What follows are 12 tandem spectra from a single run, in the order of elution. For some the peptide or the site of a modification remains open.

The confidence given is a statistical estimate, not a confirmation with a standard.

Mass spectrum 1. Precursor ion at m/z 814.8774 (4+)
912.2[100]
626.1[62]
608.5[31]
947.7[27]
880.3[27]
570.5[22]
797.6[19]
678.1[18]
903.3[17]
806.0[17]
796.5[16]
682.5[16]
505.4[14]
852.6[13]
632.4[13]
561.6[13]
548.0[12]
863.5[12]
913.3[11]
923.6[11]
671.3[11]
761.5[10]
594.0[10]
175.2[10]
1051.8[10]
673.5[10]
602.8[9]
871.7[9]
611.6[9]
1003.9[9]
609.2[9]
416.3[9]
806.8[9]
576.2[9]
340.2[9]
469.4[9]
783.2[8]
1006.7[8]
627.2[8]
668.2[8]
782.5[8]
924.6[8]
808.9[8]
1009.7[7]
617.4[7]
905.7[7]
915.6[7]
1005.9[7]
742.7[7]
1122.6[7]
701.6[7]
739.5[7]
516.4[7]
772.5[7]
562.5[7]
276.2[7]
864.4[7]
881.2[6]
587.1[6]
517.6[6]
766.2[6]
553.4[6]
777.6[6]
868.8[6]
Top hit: M(ox)QYLHC(cam)C(cam)LQIAPNQEGM(ox)VQAGGQGHGLAR
Match probability: 0.99
Runners-up: none
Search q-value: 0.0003; Order taken from the database: M1-Q2, Y3-C7, N13-Q14, G16-V18, G21-G24, G26-A28
Explained peaks: y1+ 175.2 | b2+ 276.2 | y4+ 416.3 | b7++ 505.4 | y5+ 553.4 | y12++ or y17+++ 576.2 | y18+++ 608.5 | b9++ 626.1 | y19+++ 632.4 | y14++ 678.1 | b10++ 682.5 | y15++ 742.7 | y8-H2O+ 777.6 | y16-H2O++ or y23-H2O+++ 797.6 | y9+ 852.6 | y17++ 863.5 | y10-H2O+ 905.7 | y18++ 912.2 | y10+ 923.6 | y10+ isotope 924.6 | y19++ 947.7 | b7+ 1009.7 | y11+ 1051.8 | b8+ 1122.6

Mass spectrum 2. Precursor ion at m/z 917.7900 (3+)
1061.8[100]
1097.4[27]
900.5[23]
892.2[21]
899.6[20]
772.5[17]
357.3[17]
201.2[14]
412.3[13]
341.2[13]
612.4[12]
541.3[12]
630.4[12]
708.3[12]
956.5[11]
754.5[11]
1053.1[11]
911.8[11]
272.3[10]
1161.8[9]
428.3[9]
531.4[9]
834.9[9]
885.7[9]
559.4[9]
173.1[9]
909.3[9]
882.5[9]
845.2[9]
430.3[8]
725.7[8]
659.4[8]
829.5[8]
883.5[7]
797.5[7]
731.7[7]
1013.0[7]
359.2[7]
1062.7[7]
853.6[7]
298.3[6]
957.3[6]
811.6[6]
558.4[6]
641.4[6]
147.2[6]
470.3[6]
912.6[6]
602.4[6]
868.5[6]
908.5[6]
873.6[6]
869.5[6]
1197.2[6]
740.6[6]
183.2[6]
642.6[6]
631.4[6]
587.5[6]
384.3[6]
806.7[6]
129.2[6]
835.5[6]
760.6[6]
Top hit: AEGTAEAPLENGGGGDSGAGALERGVAPIK
Match probability: 0.99
Runners-up: none
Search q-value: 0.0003; Order taken from the database: A1-E2, G3-T4, P8-L9, G13-A21, L22-V26, P28-I29
Explained peaks: y1-H2O+ 129.2 | y1+ 147.2 | a2+ 173.1 | b2-H2O+ 183.2 | b2+ 201.2 | b4-H2O+ 341.2 | y3+ 357.3 | b4+ 359.2 | b5-H2O+ 412.3 | y4+ 428.3 | b5+ 430.3 | b6-H2O+ 541.3 | b6+ 559.4 | a7+ 602.4 | b7-H2O+ 612.4 | b7+ 630.4 | b7+ isotope 631.4 | y23+++ 708.3 | y18-H2O++ 797.5 | y18++ 806.7 | y19++ 834.9 | b21++ 885.7 | y20++ 892.2 | precursor-H2O+++ 911.8 | y21++ 956.5 | y23++ 1061.8 | y24++ 1097.4 | y25++ 1161.8 | y26++ 1197.2

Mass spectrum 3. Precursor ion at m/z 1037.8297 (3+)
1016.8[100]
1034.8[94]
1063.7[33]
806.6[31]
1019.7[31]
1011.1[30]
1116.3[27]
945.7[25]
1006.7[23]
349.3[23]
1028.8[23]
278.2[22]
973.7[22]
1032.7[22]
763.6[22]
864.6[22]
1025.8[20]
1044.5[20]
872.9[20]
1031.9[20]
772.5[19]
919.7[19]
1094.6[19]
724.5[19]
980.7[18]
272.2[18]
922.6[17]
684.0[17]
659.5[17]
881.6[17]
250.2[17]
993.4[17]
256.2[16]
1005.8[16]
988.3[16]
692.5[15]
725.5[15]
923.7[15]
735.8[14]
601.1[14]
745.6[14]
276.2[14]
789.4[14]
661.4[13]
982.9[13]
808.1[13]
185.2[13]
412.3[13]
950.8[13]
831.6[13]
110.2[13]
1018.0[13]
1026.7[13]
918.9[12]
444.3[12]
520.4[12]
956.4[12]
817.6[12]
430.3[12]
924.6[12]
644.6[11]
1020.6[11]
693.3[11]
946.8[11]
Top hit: NYAFTM(ox)HYPAATLAGAQSHGSIFSGTAAPR
Match probability: 0.99
Runners-up: none
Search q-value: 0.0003; Order taken from the database: N1-Y2, F4-H7, P9-A10, A11-T12, G15-Q17, S24-A28, P29-R30
Explained peaks: immonium H 110.2 | a2+ 250.2 | y2+ 272.2 | b2+ 278.2 | b3+ 349.3 | y12++ 601.1 | y13++ 644.6 | y7+ 659.5 | y16++ 772.5 | y8+ 806.6 | y17++ 808.1 | y18++ 864.6 | b7+ 881.6 | y9+ 919.7 | y20++ 950.8 | y10+ 1006.7 | y22++ 1034.8 | b8+ 1044.5 | y11+ 1063.7 | y23++ 1116.3

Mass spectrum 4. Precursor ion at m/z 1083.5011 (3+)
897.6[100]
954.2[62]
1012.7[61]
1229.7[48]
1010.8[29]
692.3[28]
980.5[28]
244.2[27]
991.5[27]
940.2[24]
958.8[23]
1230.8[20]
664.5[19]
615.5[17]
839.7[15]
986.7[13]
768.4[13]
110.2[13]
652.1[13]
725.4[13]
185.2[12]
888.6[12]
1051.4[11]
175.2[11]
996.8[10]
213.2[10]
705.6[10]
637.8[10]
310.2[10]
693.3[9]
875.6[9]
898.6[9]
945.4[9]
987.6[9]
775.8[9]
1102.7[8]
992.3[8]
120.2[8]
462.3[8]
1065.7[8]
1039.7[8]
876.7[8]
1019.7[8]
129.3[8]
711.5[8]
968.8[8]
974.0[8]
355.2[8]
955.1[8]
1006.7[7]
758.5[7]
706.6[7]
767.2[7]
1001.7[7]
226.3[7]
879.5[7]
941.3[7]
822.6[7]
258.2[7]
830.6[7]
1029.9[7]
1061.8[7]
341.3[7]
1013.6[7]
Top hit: (pyro)-QEAADGHPAMSSHFTQDLLPEQGIQDAFPK
Match probability: 0.90
Runners-up: none
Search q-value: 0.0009; Order taken from the database: Q1-H7, P8-M10, S11-H13, P20-Q22, G23-I24, Q25-D26, A27-F28, P29-K30
Explained peaks: immonium H 110.2 | immonium F 120.2 | y1-H2O+ 129.3 | a2+ 213.2 | y2-H2O+ 226.3 | y2+ 244.2 | a4+ 355.2 | y4+ 462.3 | y11++ 615.5 | b13++ 652.1 | b7+ 692.3 | b7+ isotope 693.3 | y6+ 705.6 | b14++ 725.4 | b15++ 775.8 | b16++ 839.7 | y8+ 875.6 | b17-H2O++ 888.6 | b17++ 897.6 | b18++ 954.2 | b10+ 991.5 | b10+ isotope 992.3 | b19-H2O++ 1001.7 | b19++ 1010.8 | y11+ 1229.7

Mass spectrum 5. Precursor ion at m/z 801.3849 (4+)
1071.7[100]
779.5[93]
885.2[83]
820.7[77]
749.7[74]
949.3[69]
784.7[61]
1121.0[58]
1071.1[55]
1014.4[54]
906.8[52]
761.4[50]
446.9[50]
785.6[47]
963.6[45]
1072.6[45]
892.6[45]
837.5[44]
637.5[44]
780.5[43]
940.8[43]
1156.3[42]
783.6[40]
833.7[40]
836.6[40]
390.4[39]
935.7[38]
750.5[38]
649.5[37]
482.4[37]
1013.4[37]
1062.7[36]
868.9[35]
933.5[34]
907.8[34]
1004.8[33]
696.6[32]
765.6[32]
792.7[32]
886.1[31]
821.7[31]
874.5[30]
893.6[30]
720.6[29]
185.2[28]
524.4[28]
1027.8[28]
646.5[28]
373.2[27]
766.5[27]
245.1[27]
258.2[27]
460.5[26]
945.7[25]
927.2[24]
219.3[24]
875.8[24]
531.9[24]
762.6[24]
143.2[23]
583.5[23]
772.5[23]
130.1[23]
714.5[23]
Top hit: M(ox)ATDSWALAVDEQEAAAESLSNLHLKEEK
Match probability: 0.99
Runners-up: none
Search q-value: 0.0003; Order taken from the database: M1-A2, T3-A7, D11-E12, A15-L23, L25-K29
Explained peaks: y1-NH3+ 130.1 | b2+ 219.3 | y2-H2O+ 258.2 | b10++ 531.9 | y5+ 646.5 | b7+ 779.5 | b7+ isotope 780.5 | y6+ 783.6 | y15++ 820.7 | b8-H2O+ 874.5 | y16++ 885.2 | b8+ 892.6 | b8+ isotope 893.6 | b9-H2O+ 945.7 | y17++ 949.3 | b9+ 963.6 | b10+ 1062.7 | y19++ 1071.1 | y20++ 1121.0 | y21++ 1156.3

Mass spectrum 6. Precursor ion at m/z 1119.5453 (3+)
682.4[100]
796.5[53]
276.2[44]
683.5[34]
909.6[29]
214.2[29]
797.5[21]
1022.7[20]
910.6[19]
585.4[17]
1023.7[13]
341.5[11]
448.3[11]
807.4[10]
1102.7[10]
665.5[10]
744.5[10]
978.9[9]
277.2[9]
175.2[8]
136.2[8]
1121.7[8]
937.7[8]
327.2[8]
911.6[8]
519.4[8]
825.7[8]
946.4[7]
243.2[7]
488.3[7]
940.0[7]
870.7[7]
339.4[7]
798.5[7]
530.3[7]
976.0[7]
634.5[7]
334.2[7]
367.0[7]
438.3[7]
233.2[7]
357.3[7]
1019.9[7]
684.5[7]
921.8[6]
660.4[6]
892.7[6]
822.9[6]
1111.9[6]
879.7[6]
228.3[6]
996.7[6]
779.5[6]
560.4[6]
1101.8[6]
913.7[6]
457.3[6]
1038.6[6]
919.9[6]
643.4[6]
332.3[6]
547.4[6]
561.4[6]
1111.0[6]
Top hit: VNLGYLQDEMNDHQNTLSYVLINPPPDTR
Match probability: 0.90
Runners-up: none
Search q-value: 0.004; Order taken from the database: V1-N2, G4-Y5, Q7-Y19, P26-D27
Explained peaks: immonium Y 136.2 | y1+ 175.2 | b2+ 214.2 | y2+ 276.2 | b3+ 327.2 | y4+ 488.3 | a5+ 519.4 | b5-NH3+ 530.3 | b5+ 547.4 | y5+ 585.4 | b6+ 660.4 | y6-NH3+ 665.5 | y6+ 682.4 | y6+ isotope 683.5 | y7-NH3+ 779.5 | y7+ 796.5 | y7+ isotope 797.5 | y8+ 909.6 | y8+ isotope 910.6 | y9+ 1022.7 | y9+ isotope 1023.7 | y10+ 1121.7

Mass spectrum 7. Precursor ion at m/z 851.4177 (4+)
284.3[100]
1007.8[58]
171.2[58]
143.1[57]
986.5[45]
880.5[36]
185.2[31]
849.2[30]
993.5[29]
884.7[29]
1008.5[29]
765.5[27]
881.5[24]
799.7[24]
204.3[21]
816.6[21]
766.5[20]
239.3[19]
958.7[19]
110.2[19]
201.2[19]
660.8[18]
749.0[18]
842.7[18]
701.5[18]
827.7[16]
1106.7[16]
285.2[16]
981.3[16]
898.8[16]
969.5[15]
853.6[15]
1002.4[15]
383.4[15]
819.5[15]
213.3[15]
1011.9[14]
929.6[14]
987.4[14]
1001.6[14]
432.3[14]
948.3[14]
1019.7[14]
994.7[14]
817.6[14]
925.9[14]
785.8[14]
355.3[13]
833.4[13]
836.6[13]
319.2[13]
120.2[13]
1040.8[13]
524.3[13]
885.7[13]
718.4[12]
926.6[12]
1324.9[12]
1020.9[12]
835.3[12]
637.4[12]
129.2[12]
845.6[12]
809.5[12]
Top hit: GILVNM(ox)DNNIIQHYSNHVAFLLDM(ox)GELDGK
Match probability: 0.99
Runners-up: none
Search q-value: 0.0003; Order taken from the database: G1-I2, N5-F20, M24-E26, G29-K30
Explained peaks: immonium H 110.2 | immonium F 120.2 | y1-H2O+ 129.2 | a2+ 143.1 | b2+ 171.2 | y2+ 204.3 | b3+ 284.3 | y3+ 319.2 | a4+ 355.3 | b4+ 383.4 | y4+ 432.3 | y7+ 765.5 | y8+ 880.5 | b9-H2O+ or y25+++ 969.5 | y9+ 993.5 | y9+ isotope 994.7 | y26+++ 1007.8 | y10+ 1106.7

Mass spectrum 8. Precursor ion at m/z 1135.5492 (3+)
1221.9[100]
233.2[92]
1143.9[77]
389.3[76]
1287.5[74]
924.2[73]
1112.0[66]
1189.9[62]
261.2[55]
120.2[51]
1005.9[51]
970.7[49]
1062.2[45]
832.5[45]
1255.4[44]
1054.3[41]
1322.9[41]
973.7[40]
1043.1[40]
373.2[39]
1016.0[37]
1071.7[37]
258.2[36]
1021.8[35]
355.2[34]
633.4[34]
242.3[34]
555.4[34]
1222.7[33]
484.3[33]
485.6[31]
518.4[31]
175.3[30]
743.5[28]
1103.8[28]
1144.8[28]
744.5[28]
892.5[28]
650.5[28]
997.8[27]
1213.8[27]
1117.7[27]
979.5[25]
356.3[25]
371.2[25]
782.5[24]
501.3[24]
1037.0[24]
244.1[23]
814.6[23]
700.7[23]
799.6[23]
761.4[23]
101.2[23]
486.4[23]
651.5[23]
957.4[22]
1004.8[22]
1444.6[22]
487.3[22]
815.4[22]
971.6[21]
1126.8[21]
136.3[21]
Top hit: FLQEDQAMGVYLYGELM(ox)VSEDARQQQLAR
Match probability: 0.98
Runners-up: none
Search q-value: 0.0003; Order taken from the database: F1-L2, G9-V10, G14-D21, A22-R23, Q24-A28
Explained peaks: immonium F 120.2 | immonium Y 136.3 | y1+ 175.3 | a2+ 233.2 | y4++ or b2-NH3+ 244.1 | b2+ 261.2 | b3-H2O+ 371.2 | b3+ 389.3 | b4-NH3+ 501.3 | b4+ 518.4 | b5+ 633.4 | y6+ 743.5 | b6+ 761.4 | b14-H2O++ 799.6 | b7-H2O+ 814.6 | b7+ 832.5 | y16++ 924.2 | y8+ 970.7 | y8+ isotope 971.6 | y17++ 1005.9 | y18++ 1062.2 | y19++ 1143.9 | y21++ 1221.9 | y22++ 1287.5 | y23++ 1322.9 | y25++ 1444.6

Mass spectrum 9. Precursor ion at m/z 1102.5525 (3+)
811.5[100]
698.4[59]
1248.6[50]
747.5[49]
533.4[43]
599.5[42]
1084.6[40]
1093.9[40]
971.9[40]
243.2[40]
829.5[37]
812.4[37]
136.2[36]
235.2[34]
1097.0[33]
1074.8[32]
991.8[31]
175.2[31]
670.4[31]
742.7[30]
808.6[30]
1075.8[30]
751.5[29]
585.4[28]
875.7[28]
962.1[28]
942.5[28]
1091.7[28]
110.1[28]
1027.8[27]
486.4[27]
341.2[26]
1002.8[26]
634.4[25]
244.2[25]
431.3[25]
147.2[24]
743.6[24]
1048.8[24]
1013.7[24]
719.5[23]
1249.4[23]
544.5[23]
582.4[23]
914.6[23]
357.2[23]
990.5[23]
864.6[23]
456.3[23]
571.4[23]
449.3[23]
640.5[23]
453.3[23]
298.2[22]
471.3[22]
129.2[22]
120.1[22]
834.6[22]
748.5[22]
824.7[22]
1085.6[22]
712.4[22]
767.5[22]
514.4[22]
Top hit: LEENLIILSQVMGM(ox)AYPSC(cam)HSC(cam)VLILGNK
Match probability: 0.75
Runners-up: LEENLIILSQVM(ox)GMAYPSC(cam)HSC(cam)VLILGNK, probability 0.15
Too few site-determining ions to place the modification firmly.
Explained peaks for the first candidate: immonium H 110.1 | immonium Y 136.2 | y1+ 147.2 | b2+ 243.2 | y4+ 431.3 | b4+ 486.4 | y5+ 544.5 | b5+ 599.5 | y6-NH3+ 640.5 | b6+ 712.4 | y14++ 824.7 | y17++ 962.1 | y18++ 1027.8 | b19-H2O++ 1074.8

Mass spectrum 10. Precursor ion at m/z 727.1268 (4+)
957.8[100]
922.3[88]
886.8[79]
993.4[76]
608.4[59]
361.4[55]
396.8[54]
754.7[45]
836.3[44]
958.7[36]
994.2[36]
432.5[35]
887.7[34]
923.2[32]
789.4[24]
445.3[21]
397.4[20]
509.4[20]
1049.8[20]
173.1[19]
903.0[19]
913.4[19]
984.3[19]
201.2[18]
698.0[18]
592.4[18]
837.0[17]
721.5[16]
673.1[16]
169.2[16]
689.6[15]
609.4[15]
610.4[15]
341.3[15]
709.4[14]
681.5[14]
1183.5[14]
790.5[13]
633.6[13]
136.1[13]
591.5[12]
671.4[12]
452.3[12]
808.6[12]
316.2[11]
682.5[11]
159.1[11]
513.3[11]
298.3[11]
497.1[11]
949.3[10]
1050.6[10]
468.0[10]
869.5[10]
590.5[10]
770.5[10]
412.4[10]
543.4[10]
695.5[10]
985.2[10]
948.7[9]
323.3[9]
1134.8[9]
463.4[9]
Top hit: LSPATAPAVLAAATYLQMEHVVQAC(cam)HR
Match probability: 0.99
Runners-up: none
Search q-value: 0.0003; Order taken from the database: L1-S2, A4-A6, P7-A8, Q17-H20, A24-R27
Explained peaks: immonium Y 136.1 | a2+ 173.1 | b2+ 201.2 | b3+ 298.3 | b5-H2O+ 452.3 | a6+ 513.3 | y4+ 543.4 | y14+++ 591.5 | y5+ 671.4 | y11++ 698.0 | b8+ 709.4 | y12++ 754.7 | y6+ 770.5 | y21+++ 789.4 | b9+ 808.6 | y13++ 836.3 | y7+ 869.5 | y14++ 886.8 | y15++ 922.3 | y16++ 957.8 | y17++ 993.4 | y18++ 1049.8 | y20++ or b13+ 1134.8 | y21++ 1183.5

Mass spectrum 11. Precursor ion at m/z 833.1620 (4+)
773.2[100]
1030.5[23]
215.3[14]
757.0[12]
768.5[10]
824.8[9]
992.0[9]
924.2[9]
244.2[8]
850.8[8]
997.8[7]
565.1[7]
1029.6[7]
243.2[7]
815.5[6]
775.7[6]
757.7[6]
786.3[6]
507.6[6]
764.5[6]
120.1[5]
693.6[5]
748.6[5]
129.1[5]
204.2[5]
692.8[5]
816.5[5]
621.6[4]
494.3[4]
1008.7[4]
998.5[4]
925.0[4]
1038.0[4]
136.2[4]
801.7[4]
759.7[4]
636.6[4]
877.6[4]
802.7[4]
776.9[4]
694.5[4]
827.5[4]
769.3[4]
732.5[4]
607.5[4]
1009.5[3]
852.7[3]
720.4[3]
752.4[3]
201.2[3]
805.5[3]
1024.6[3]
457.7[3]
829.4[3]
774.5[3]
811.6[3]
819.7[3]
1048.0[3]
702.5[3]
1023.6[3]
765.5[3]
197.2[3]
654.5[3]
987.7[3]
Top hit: EIPPEAVKEYVDIM(ox)EWLVGTHLATGESDGK
Match probability: 0.90
Runners-up: none
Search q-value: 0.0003; Order taken from the database: E1-I2, P3-I13, M14-T20, A23-D28, G29-K30
Explained peaks: immonium Y 136.2 | y2+ 204.2 | a2+ 215.3 | b2+ 243.2 | y8+ 764.5 | y8+ isotope 765.5 | b20+++ 773.2 | y9+ 877.6 | y17++ 924.2

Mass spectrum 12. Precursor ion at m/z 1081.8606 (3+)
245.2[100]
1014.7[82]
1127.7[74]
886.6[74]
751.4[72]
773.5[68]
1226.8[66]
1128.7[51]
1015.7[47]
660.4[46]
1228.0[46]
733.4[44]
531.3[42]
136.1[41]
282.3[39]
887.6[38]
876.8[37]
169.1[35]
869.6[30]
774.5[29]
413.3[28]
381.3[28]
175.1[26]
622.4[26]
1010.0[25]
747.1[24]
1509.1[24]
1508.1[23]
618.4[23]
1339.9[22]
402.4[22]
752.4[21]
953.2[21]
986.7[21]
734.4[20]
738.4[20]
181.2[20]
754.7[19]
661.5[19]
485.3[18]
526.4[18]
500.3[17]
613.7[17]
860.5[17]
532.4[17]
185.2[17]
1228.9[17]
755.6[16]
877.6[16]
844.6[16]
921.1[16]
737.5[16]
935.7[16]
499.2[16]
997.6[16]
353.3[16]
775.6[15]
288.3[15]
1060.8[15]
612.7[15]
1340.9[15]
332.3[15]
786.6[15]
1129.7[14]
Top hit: EHGPNTDPSGSYYSPM(ox)PAIVLQILEENIR
Match probability: 0.99
Runners-up: none
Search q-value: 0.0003; Order taken from the database: E1-D7, P8-S14, P15-M16, P17-A18
Explained peaks: immonium Y 136.1 | y1+ 175.1 | y2+ 288.3 | y3+ 402.4 | y4+ 531.3 | y4+ isotope 532.4 | b6-H2O+ 618.4 | y5+ 660.4 | y5+ isotope 661.5 | b7-H2O+ 733.4 | b7-H2O+ isotope 734.4 | b14++ 747.1 | b7+ 751.4 | b7+ isotope 752.4 | y13++ 754.7 | y6+ 773.5 | y6+ isotope 774.5 | b15-H2O++ 786.6 | y15++ 876.8 | y7+ 886.6 | y7+ isotope 887.6 | b18++ 953.2 | y8-NH3+ 997.6 | y8+ 1014.7 | y8+ isotope 1015.7 | y9+ 1127.7 | y9+ isotope 1128.7 | y10+ 1226.8 | y10+ isotope 1228.0 | y11+ 1339.9 | y11+ isotope 1340.9 | y13+ 1508.1 | y13+ isotope 1509.1

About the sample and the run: Sample conditions: run type: standard; material: synthetic tryptic peptide pool. Data were collected with HCD fragmentation on Orbitrap Fusion ETD. The fragment scans are low resolution (about ±0.5 m/z). No biological sample was used; the peptides were synthesised.